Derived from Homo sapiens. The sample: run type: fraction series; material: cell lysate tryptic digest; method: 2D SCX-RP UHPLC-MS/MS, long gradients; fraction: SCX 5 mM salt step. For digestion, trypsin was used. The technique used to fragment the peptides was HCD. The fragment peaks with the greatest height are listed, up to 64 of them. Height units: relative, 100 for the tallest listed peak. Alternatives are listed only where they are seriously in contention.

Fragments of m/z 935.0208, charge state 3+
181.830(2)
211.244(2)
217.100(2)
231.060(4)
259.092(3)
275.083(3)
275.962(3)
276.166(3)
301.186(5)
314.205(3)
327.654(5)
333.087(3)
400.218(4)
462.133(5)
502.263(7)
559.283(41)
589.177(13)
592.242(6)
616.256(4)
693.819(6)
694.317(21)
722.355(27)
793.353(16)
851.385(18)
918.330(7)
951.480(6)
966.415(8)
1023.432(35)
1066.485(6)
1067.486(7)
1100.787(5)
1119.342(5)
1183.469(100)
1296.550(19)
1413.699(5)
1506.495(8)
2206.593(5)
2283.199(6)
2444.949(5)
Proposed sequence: DDDGGEDDDANC[Carbamidomethyl]NLIC[Carbamidomethyl]GDEYGPETR via the M+1 peak - 85%
Modifications: carbamidomethylation on C12 and carbamidomethylation on C16
Chemical formula: C108H160N32O52S2
Theoretical neutral mass: 2801.0301 Da
Matched intensity: 69%
Species: Homo sapiens
Order taken from the database: D3-E6, D7-N11, C12-L14, P22-E23, T24-R25
Ions assigned:
181.830(2) ?
211.244(2) ?
217.100(2) ?
231.060(4) b2
259.092(3) ?
275.083(3) int. NC[Carbamidomethyl]
275.962(3) ?
276.166(3) y2
301.186(5) ?
314.205(3) ?
327.654(5) ?
333.087(3) int. C[Carbamidomethyl]GD
400.218(4) ?
462.133(5) ?
502.263(7) y4
559.283(41) y5
589.177(13) b6
592.242(6) y10(2+)
616.256(4) ?
693.819(6) ?
694.317(21) ?
722.355(27) y6
793.353(16) ?
851.385(18) y7
918.330(7) ?
951.480(6) ?
966.415(8) y8
1023.432(35) y9
1066.485(6) ?
1067.486(7) ?
1100.787(5) ?
1119.342(5) b11
1183.469(100) y10
1296.550(19) y11
1413.699(5) ?
1506.495(8) b14
2206.593(5) ?
2283.199(6) ?
2444.949(5) ?